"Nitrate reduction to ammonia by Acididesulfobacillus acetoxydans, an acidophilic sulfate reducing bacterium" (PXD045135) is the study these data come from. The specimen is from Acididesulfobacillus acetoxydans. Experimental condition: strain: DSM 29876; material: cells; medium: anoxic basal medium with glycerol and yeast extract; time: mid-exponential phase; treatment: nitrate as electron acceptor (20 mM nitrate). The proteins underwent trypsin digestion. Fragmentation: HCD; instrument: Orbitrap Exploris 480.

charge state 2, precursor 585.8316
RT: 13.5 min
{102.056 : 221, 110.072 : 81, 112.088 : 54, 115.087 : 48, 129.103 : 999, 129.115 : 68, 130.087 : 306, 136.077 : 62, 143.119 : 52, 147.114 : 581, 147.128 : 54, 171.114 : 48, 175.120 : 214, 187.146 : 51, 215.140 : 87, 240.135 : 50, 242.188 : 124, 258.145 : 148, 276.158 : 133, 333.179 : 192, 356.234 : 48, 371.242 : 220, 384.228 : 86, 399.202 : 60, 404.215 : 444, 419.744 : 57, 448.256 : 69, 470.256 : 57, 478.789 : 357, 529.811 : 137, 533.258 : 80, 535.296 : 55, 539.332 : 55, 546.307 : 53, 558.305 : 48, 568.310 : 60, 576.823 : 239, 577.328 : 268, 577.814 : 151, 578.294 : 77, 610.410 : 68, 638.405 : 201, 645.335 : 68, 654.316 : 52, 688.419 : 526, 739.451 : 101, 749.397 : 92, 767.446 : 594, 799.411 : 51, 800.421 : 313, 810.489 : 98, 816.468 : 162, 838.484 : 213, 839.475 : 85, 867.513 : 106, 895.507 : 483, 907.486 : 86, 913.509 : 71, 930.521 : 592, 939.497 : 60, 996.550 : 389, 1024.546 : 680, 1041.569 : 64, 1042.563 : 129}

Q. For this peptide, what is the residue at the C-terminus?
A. K (lysine).

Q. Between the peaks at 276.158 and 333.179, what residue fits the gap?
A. Here the gap is 57.021, a match for glycine (G) with its residue mass of 57.021.

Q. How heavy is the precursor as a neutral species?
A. The expression (m/z − 1.00728) × 2 evaluates to 1169.649 Da.

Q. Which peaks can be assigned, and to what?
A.
mz,ion
102.06,imm. E
112.09,imm. R-NH3
129.10,y1-H2O+
129.12,imm. R
130.09,y1-NH3+
143.12,internal AV-CO
147.11,y1+
171.11,internal AV
187.15,a2+
215.14,b2+
258.15,y2-H2O+
276.16,y2+
333.18,y3+
371.24,b3+
384.23,b7++
404.22,y4+
419.74,b8++
448.26,b9++
470.26,y9-NH3++
533.26,y5+
539.33,b5+
576.82,prec-H2O++
577.33,prec-H2O++ M+1
610.41,a6+
638.41,b6+
739.45,a7+
767.45,b7+
800.42,y8+
810.49,a8+
838.48,b8+
867.51,a9+
895.51,b9+
939.50,y9-NH3+
996.55,a10+
1024.55,b10+

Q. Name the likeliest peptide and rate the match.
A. LTRPAVEAGEK
Confidence in the match: very strong
Alternative assignments: none close

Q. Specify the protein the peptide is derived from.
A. PhoH-like protein (DEACI_1274, A0A8S0WRR6), residues 154 to 164.

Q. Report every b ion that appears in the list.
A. b2, b3, b5, b6, b7, b8, b9 and b10.

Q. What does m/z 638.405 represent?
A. It is b6+ at m/z 638.405: the first 6 residues (LTRPAV), charge 1+.

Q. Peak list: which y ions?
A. y1, y2, y3, y4, y5 and y8.